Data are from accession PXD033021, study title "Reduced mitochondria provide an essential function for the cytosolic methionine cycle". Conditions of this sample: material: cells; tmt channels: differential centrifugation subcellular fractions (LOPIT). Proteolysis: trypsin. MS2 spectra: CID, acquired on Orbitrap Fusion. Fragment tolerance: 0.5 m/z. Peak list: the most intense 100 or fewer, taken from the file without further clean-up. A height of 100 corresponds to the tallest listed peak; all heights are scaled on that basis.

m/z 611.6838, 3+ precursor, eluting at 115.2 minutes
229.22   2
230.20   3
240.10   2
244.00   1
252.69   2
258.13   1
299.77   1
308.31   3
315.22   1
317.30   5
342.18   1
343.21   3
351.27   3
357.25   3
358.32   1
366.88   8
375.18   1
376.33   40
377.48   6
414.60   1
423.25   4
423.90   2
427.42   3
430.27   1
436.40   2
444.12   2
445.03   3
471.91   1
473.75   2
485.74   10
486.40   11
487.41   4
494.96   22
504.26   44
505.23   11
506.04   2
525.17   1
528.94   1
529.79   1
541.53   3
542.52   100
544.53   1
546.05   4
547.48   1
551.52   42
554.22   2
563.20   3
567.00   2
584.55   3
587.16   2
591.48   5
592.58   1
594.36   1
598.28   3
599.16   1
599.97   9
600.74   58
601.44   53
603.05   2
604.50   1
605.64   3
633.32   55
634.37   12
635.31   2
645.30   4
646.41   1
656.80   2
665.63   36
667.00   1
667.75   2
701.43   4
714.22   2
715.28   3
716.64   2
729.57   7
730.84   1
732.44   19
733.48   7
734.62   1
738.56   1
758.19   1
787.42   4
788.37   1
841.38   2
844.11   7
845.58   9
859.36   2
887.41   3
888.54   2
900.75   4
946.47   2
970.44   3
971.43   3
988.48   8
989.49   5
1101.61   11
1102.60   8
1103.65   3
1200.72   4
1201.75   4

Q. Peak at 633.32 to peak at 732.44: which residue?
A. The residue mass of valine (V) is 99.07, which matches the gap of 99.12.

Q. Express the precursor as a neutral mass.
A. By the relation M = (m/z − 1.00728) × 3, M is 1832.030 Da.

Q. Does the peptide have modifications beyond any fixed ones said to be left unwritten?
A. The answer is yes: a TMT 6/10/11-plex tag on the N-terminus, oxidation on M4 and a TMT 6/10/11-plex tag on K11.

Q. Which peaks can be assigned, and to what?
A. 343.21 = b1, 366.88 = y4²⁺, 376.33 = y1, 377.48 = y1 13C, 473.75 = y6²⁺, 485.74 = b6-H2O²⁺, 494.96 = b6²⁺, 504.26 = y2, 505.23 = y2 13C, 542.52 = b7-H2O²⁺, 551.52 = b7²⁺, 554.22 = b3, 567.00 = y7²⁺, 600.74 = b8²⁺, 633.32 = y3, 634.37 = y3 13C, 665.63 = b9²⁺, 701.43 = b4, 729.57 = b10²⁺, 732.44 = y4, 733.48 = y4 13C, 845.58 = y5, 887.41 = b5, 888.54 = b5 13C, 988.48 = b6, 989.49 = b6 13C, 1101.61 = b7, 1102.60 = b7 13C, 1200.72 = b8, 1201.75 = b8 13C

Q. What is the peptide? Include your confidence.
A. (tmt)-LPNM(ox)WTLVEQK(tmt)
Confidence: 99%

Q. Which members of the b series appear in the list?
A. b1, b3, b4, b5, b6, b7, b8, b9 and b10.

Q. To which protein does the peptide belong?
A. CRE-TAG-53 protein (PAPYR_2922, A0ABQ8UND7), residues 18 to 28.